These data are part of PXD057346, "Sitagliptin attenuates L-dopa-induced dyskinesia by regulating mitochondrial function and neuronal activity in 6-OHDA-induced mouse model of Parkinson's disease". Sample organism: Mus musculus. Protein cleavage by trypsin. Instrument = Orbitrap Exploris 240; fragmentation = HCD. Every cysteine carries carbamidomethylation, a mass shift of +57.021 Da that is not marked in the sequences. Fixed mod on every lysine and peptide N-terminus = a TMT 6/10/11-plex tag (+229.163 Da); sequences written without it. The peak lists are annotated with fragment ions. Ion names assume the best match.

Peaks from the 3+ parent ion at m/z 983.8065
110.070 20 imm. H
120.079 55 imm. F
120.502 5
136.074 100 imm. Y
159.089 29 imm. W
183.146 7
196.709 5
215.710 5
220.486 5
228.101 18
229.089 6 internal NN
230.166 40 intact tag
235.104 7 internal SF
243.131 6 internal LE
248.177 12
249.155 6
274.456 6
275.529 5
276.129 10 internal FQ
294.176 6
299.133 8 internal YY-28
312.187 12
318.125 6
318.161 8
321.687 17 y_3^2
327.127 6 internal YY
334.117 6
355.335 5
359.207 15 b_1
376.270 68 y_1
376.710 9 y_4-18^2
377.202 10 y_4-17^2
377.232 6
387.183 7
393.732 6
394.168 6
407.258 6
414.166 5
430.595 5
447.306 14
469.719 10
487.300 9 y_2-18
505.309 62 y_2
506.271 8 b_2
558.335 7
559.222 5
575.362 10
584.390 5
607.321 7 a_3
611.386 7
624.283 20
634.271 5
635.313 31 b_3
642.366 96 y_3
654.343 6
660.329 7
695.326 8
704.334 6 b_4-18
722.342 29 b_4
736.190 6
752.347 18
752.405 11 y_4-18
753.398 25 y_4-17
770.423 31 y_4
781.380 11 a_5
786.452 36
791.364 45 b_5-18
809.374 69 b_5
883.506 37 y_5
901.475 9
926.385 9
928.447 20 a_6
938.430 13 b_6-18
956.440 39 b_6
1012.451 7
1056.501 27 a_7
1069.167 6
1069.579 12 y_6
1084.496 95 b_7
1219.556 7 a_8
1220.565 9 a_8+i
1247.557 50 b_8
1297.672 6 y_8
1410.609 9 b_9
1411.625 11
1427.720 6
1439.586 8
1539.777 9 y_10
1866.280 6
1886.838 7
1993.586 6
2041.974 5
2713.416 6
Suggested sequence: EFESSFQYYLENNWLQHEK
Match probability: 99%
Mass error: -13.9 ppm
Order not fixed by the main ion series: L10-E11